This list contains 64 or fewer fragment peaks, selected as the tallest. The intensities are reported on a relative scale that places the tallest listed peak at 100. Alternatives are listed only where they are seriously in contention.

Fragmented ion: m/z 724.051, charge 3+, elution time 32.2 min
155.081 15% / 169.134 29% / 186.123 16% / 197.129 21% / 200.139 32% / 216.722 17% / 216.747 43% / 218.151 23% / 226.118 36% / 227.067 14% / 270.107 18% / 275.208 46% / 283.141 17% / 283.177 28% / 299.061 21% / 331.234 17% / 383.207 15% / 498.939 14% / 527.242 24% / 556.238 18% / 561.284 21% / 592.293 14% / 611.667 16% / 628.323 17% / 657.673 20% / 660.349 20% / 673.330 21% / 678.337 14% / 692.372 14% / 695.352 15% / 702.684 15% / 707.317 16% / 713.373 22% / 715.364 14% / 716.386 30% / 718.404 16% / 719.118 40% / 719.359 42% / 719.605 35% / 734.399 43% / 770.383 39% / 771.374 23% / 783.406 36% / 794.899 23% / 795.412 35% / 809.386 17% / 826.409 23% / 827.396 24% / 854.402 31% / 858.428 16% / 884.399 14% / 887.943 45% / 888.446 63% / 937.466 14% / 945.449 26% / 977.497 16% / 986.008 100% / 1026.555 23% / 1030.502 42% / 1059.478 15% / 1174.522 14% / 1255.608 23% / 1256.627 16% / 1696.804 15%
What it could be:
- AKPVWYAGRDPAAAPATGN(+0.98)KK (85%)
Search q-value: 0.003 | Source protein: 2-oxoglutarate dehydrogenase complex component E1 (Ogdh, Q60597) | Position in protein: 980-1000 | Precursor neutral mass: 2169.131 Da | Order taken from the database: A1-K2, A7-D10, P11-A13, P15-N19
Peak labels: 200.139 is b2, 275.208 is y2, 383.207 is internal PVW, 657.673 is y19³⁺, 692.372 is b13²⁺, 713.373 is y15²⁺, 716.386 is y7, 719.359 is b14-NH3²⁺, 794.899 is y16²⁺, 887.943 is y17²⁺, 888.446 is y17²⁺ M+1, 937.466 is y18²⁺, 977.497 is y19-NH3²⁺, 986.008 is y19²⁺, 1026.555 is y11

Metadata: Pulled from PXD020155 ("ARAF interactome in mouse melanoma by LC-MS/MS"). Organism(s): Mus musculus. The study asks which proteins bind ARAF in NRAS-mutated mouse melanoma cells. Endogenous ARAF was immunoprecipitated from ARAF-only cells (BRAF and CRAF double knockout, 5 replicates) and from control cells with shRNA knockdown of ARAF (4 replicates). The immune complexes were compared by label-free quantitative LC-MS/MS. Experimental condition: strain: NRAS-mutated mouse melanoma cells; material: cultured melanoma cells; medium: HAM F-12 with 10% fetal bovine serum; extract: anti-ARAF immunoprecipitation, on-bead tryptic digest. Cleaved with trypsin. Data were collected with HCD fragmentation on Q Exactive HF-X.